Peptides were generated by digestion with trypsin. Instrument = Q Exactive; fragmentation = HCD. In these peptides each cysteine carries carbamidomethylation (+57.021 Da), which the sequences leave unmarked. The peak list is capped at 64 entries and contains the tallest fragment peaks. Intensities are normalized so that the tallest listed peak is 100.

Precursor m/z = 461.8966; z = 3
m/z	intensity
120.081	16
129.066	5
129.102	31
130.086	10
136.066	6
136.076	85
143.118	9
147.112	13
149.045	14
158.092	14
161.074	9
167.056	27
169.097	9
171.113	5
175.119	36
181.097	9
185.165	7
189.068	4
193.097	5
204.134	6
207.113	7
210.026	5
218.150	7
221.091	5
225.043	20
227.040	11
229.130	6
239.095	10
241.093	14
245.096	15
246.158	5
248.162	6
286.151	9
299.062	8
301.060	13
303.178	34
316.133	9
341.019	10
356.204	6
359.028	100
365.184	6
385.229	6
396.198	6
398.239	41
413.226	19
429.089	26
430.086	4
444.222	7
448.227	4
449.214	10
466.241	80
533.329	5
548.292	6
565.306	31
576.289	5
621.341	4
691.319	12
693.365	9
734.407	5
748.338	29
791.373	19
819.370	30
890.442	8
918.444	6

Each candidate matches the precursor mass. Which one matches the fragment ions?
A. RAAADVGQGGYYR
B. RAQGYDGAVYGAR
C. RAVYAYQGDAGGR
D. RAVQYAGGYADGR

B, peptide RAQGYDGAVYGAR.

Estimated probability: 99%
Fragment matches:
internal GA	129.066
immonium Y	136.076
internal AV-CO	143.118
y1-NH3+	158.092
internal AV	171.113
y1+	175.119
internal GY-CO	193.097
internal GY	221.091
y2-NH3+	229.130
y2+	246.158
y3-NH3+	286.151
y3+	303.178
b3+	356.204
a4+	385.229
b4-NH3+	396.198
b4+	413.226
y4-H2O+	448.227
y4-NH3+	449.214
y4+	466.241
a5+	548.292
y5+	565.306
b5+	576.289
b6+	691.319
y7+	693.365
b7+	748.338
y8-NH3+	791.373
b8+	819.370
b9+	918.444